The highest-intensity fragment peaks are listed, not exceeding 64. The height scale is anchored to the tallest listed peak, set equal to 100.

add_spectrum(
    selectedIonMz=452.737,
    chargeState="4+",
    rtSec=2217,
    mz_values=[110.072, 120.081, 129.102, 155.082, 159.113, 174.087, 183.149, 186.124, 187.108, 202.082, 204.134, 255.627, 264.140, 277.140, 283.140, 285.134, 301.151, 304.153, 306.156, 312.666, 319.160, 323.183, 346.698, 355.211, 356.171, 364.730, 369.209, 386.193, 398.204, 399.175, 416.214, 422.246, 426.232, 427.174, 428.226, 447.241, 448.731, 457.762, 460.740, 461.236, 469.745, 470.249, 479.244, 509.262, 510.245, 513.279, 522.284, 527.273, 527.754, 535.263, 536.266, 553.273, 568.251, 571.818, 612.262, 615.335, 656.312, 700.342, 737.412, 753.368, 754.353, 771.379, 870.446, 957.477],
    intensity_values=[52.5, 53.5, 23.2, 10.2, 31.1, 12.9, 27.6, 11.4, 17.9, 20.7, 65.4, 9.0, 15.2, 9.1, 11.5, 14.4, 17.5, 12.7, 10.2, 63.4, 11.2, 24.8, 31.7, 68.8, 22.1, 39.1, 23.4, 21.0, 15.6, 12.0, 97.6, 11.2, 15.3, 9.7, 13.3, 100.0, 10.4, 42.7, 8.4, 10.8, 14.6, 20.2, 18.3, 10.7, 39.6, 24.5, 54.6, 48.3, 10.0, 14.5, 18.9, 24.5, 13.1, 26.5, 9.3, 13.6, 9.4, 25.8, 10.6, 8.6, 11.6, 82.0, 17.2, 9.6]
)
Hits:
  KGHFGPINSVAFHPDGK 99%
Mods: none
Matched intensity: 66%
Protein's organism: Homo sapiens
Stretches of unproven order: K1-G2, G16-K17
Annotated peaks: H immonium (110.072), F immonium (120.081), y_1-H2O (129.102), internal-GP (155.082), internal-NS-CO (174.087), b_2 (186.124), y_2-NH3 (187.108), internal-NS (202.082), y_2 (204.134), b_5-NH3^2+ (255.627), b_5^2+ (264.140), y_5^2+ (277.140), internal-HF (285.134), y_3-H2O (301.151), b_6-NH3^2+ (304.153), b_3-NH3 (306.156), b_6^2+ (312.666), y_3 (319.160), b_3 (323.183), internal-AFH (356.171), b_7^2+ (369.209), y_7^2+ (386.193), y_4-H2O (398.204), internal-GHFG (399.175), y_4 (416.214), b_8^2+ (426.232), b_9-H2O^2+ (460.740), b_9-NH3^2+ (461.236), b_9^2+ (469.745), b_4 (470.249), y_9^2+ (479.244), b_5-H2O (509.262), b_5-NH3 (510.245), b_5 (527.273), y_10-NH3^2+ (527.754), y_5-H2O (535.263), y_10^2+ (536.266), y_5 (553.273), y_6 (700.342), b_7 (737.412), y_7-H2O (753.368), y_7-NH3 (754.353), y_7 (771.379), y_8 (870.446), y_9 (957.477)

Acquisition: The sample analysed here came from Homo sapiens. Fragmentation | HCD.